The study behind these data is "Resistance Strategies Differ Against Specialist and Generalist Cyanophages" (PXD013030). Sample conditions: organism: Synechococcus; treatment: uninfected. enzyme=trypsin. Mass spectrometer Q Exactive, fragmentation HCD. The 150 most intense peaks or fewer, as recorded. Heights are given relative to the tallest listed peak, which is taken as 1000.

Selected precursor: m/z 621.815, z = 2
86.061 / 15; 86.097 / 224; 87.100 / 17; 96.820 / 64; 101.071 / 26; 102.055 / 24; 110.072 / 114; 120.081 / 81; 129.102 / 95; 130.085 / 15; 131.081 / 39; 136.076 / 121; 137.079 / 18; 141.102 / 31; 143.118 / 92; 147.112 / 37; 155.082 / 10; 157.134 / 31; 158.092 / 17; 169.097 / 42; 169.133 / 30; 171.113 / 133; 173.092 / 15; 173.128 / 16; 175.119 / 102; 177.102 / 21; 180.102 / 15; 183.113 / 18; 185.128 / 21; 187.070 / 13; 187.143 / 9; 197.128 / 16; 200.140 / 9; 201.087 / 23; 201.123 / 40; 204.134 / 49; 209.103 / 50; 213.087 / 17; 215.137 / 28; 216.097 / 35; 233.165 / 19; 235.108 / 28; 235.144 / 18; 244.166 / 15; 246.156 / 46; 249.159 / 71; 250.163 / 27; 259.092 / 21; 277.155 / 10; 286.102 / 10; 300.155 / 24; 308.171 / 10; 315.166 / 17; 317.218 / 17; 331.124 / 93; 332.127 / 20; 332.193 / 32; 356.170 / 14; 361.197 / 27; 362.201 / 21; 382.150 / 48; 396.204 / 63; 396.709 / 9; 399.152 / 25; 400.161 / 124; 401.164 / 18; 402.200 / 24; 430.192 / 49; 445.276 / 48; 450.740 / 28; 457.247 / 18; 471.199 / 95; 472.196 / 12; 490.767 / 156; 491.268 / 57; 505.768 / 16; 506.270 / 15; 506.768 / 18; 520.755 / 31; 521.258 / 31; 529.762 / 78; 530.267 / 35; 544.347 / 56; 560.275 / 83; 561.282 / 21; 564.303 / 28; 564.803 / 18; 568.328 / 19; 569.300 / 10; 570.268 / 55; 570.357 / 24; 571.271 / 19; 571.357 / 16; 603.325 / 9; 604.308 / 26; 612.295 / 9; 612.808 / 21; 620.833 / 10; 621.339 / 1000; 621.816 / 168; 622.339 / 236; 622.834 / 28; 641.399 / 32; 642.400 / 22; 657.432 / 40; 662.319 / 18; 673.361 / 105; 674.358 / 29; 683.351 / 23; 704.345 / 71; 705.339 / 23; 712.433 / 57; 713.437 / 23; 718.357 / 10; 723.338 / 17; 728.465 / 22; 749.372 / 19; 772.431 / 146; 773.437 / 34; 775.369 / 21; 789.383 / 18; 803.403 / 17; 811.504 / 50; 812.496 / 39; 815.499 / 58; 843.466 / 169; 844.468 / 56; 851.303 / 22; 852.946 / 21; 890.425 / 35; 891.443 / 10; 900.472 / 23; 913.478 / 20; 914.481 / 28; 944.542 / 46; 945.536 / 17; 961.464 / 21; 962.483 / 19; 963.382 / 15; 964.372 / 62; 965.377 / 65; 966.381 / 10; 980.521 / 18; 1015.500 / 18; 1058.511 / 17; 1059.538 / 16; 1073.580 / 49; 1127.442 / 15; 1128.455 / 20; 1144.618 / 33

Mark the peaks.
175.12 is y1 +R, 246.16 is y2 +A, 560.28 is y5 +GQE, 673.36 is y6 +I, 772.43 is y7 +V, 843.47 is y8 +A, 980.52 is y9 +H, 490.77 is y9^2, 564.30 is y10^2 +F, 400.16 is b3 +DFH, 471.20 is b4 +A, 570.27 is b5 +V, 683.35 is b6 +I, 158.09 is y1-17, 382.15 is b3-18, 235.11 is a2, 612.81 is p-18^2, 621.82 is p^2, 308.17 is internal-HAV, 356.17 is internal-FHA, 86.10 is imm L/I, 101.07 is imm Q, 102.06 is imm E, 110.07 is imm H, 120.08 is imm F, 87.10 is imm L/I iso1, 401.16 is b3 iso1, 491.27 is y9^2 iso1, 561.28 is y5 iso1, 564.80 is y10^2 iso1, 571.27 is b5 iso1, 773.44 is y7 iso1, 844.47 is y8 iso1

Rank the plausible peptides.
DFHAVIGQEAR (very strong, 99%)

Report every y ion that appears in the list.
y1, y2, y5, y6, y7, y8, y9 and y10.

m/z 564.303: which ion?
m/z 564.303 corresponds to y10^2, i.e. the last 10 residues (FHAVIGQEAR), charge 2+.